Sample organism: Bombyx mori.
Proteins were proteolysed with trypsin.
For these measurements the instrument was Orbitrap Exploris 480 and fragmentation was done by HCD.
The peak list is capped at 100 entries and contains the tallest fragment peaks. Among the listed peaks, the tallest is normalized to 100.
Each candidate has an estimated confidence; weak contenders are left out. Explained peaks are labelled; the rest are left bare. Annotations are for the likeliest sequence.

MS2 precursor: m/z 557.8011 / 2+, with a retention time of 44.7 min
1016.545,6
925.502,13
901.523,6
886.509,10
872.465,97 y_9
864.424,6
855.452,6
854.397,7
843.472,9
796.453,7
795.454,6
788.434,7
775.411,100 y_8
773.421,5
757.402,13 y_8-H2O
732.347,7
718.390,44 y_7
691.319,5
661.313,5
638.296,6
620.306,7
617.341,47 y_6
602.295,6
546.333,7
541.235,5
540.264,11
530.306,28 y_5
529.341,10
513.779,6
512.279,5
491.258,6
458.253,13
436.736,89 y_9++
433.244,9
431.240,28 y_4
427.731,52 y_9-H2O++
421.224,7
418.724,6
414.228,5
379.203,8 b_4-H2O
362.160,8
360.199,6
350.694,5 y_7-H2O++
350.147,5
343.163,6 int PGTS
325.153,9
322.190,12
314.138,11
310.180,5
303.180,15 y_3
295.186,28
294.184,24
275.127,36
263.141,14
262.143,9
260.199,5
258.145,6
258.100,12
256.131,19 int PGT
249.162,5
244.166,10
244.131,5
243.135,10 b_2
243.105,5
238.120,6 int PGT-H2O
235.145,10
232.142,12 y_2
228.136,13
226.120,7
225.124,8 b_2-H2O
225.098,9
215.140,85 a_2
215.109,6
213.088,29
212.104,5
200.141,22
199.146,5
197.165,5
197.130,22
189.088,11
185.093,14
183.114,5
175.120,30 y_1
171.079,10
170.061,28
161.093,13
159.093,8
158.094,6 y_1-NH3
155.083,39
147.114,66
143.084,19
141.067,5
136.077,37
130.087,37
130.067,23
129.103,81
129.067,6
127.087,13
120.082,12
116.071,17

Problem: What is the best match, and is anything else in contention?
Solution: ELPGTSVQAGR
Confidence: 0.99

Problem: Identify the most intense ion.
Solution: The ion y_8 gives the peak at m/z 775.411; it corresponds to the last 8 residues (GTSVQAGR), charge 1+.

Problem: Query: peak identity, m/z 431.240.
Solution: m/z 431.240 corresponds to y_4, i.e. the last 4 residues (QAGR), charge 1+.

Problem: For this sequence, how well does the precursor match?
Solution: The error is +8.8 ppm relative to the theoretical m/z of 557.7962.